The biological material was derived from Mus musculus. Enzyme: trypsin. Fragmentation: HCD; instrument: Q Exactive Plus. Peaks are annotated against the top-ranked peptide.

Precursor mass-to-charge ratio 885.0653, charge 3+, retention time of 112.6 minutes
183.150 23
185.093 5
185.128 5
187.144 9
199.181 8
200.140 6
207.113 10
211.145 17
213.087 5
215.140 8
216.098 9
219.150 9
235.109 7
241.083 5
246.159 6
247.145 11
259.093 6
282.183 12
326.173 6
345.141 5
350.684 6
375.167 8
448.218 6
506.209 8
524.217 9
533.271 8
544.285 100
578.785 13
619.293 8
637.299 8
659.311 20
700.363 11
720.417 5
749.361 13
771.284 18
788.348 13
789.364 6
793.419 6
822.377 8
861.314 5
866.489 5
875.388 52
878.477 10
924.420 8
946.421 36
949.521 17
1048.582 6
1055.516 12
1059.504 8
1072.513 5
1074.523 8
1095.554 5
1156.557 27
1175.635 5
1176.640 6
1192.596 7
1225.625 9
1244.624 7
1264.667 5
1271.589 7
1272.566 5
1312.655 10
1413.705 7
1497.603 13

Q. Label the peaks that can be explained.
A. y2 = 246.159 | y5 = 544.285 | y6 = 659.311 | y7 = 788.348 | y8 = 875.388 | y9 = 946.421 | y10 = 1059.504 | y11 = 1156.557 | y11^2+ = 578.785 | y12 = 1271.589 | b2 = 235.109 | b5 = 524.217 | b6 = 637.299 | b9 = 822.377 | b16 = 1497.603 | b4-18 = 375.167 | b5-18 = 506.209 | b6-18 = 619.293 | a2 = 207.113 | internal PL-28 = 183.150 | internal PS = 185.093 | internal LA = 185.128 | internal PL = 211.145 | internal DP = 213.087 | internal GAS = 216.098 | internal EE-18 = 241.083 | internal EE = 259.093 | internal PLA = 282.183 | internal DPL = 326.173 | internal SGAE = 345.141

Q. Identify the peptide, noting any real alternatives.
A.
  SFTGMLGGASSGAEEDPLASEDPSNAR (99%)

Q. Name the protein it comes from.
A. Kinesin family member 13B (Kif13b, A0A286YCV9), residues 1672 to 1698.

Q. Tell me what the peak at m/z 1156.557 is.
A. The peak at m/z 1156.557 is y11: the last 11 residues (PLASEDPSNAR), charge 1+.